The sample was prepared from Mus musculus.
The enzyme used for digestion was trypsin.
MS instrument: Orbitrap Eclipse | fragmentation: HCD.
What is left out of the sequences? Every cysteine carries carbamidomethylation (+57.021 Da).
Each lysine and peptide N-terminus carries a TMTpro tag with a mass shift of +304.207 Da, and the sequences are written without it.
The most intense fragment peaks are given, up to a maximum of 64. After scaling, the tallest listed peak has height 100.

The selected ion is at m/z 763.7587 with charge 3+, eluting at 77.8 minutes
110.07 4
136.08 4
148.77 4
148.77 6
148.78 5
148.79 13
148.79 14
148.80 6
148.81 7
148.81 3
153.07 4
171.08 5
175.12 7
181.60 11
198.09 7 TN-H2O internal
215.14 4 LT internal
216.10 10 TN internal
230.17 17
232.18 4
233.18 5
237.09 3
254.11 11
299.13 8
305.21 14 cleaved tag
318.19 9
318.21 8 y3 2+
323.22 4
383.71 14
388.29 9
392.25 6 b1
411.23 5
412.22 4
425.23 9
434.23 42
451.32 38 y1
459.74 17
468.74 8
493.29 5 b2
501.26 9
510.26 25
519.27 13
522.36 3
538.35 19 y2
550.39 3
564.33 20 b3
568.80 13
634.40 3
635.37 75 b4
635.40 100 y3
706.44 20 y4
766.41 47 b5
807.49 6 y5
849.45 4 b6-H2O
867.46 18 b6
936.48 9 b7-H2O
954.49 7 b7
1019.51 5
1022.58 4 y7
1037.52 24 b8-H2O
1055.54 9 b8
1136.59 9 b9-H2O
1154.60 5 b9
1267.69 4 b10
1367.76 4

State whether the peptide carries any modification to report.
Modifications to report: none.

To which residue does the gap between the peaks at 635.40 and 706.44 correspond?
Difference 71.04, in line with alanine (A) (residue mass 71.04).

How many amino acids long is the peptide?
17 amino acid residues.

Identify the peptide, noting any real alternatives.
#1 STAAMTSTVLTNTAPSK, probability 99%

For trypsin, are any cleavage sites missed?
No, none.

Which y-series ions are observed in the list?
y1, y2, y3, y4, y5 and y7.